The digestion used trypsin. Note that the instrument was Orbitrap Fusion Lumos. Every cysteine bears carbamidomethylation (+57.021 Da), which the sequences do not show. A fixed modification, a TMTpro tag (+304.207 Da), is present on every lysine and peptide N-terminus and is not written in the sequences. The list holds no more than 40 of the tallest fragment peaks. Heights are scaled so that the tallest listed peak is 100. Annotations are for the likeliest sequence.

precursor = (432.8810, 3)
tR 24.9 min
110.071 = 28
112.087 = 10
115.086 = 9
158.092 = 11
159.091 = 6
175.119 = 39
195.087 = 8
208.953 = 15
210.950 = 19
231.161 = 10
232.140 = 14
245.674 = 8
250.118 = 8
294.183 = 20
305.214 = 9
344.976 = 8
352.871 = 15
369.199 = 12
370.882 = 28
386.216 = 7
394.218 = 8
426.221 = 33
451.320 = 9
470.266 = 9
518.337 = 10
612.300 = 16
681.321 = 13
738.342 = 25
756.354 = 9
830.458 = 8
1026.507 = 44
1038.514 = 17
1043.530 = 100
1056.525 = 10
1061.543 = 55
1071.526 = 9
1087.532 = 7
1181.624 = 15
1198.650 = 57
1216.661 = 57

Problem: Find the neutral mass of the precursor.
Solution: From (m/z − 1.00728) × 3 we get 1295.621 Da.

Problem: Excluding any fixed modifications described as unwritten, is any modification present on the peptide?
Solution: Yes, the following: phosphorylation on S3.

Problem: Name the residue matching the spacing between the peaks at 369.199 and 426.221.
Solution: The spacing of 57.022 matches glycine (G), whose residue mass is 57.021.

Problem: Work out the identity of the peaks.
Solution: 110.071 [imm H], 112.087 [imm R-NH3], 158.092 [y1-NH3], 159.091 [imm W], 175.119 [y1], 231.161 [b1²⁺], 232.140 [y2], 294.183 [b3-H3PO4²⁺], 305.214 [whole tag], 369.199 [y3], 426.221 [y4], 518.337 [b2], 612.300 [y5], 681.321 [y6-H3PO4], 738.342 [y7-H3PO4], 830.458 [b5-H3PO4]

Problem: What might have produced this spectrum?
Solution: RGS(+79.97)WGHGR
Probability correct: 99%

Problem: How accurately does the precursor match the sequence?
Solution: The computed m/z is 432.8809; the error is therefore +0.2 ppm.

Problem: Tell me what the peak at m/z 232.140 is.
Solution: You are looking at y2 at m/z 232.140, which corresponds to the last 2 residues (GR), charge 1+.

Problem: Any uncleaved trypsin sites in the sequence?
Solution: Uncut after R1; total 1.

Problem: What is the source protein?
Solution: PHD and RING finger domain-containing protein 1 (Phrf1, A6H619), residues 1090 to 1097.